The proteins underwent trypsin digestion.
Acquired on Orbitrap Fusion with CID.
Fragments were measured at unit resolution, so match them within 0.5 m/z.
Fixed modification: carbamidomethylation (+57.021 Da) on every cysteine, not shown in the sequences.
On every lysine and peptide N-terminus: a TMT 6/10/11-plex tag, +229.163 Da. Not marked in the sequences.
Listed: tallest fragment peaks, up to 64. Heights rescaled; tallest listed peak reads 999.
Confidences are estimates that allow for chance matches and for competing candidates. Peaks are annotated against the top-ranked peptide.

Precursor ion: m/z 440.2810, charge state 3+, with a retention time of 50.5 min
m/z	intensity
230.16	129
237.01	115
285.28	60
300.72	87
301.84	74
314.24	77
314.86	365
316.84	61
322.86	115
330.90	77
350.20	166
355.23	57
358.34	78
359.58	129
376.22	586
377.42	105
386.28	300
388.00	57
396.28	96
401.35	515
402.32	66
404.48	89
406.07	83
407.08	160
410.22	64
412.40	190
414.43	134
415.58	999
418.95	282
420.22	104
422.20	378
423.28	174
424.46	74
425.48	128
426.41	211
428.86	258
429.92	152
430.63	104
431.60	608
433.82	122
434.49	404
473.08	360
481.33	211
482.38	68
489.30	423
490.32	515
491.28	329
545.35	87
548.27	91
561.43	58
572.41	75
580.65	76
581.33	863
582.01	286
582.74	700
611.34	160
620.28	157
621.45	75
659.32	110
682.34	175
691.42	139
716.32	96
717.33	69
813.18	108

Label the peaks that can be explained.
[(376.22, "y1 +K"), (489.30, "y2 +L"), (490.32, "b2 +EM"), (561.43, "b3 +A"), (415.58, "y5^2 or b5^2"), (434.49, "p-H2O^3"), (377.42, "y1 M+1")]

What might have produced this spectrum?
1. EMARILK, 0.85
2. RLEAMLK, 0.10
The fragments do not clearly separate these candidates.